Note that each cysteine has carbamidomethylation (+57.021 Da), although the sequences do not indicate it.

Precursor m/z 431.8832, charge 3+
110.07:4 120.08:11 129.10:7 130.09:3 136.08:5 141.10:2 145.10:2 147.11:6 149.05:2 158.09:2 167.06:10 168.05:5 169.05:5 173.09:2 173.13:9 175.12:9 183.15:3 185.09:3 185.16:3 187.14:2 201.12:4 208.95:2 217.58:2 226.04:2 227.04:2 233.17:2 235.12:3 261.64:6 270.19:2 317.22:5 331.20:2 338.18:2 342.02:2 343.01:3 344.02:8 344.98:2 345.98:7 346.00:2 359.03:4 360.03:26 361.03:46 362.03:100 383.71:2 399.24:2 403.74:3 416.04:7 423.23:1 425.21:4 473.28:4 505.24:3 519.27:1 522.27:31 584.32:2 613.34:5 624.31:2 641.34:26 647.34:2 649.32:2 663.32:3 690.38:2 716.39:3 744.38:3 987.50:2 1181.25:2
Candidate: RLEGQGMPSYR [very high]
Monoisotopic mass: 1292.6296 Da
Explained intensity: 23%
Protein match: Chaperone regulator (A0A0F7SQ44)
Measured neutral mass: 1292.628 Da
Residues the ladder does not order: R1-L2, G4-Q5
Annotation:
* 522.27 = y4
* 641.34 = b6
* 175.12 = y1
* 261.64 = y4++
* 136.08 = imm(Y)
* 613.34 = a6
* 425.21 = y3
* 505.24 = y4-NH3
* 624.31 = b6-NH3
* 399.24 = b3
* 158.09 = y1-NH3
* 584.32 = b5
* 338.18 = y2
* 270.19 = b2

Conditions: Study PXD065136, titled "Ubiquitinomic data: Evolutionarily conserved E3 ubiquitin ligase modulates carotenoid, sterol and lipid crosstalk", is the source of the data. Species of origin: Phaffia rhodozyma. The sample: strain: CBS 6938; genotype: wild type; material: cells; time: 12 h culture; extract: K-ε-GG ubiquitin remnant peptide enrichment. Digested with trypsin. Spectra were recorded on Q Exactive HF-X using HCD fragmentation.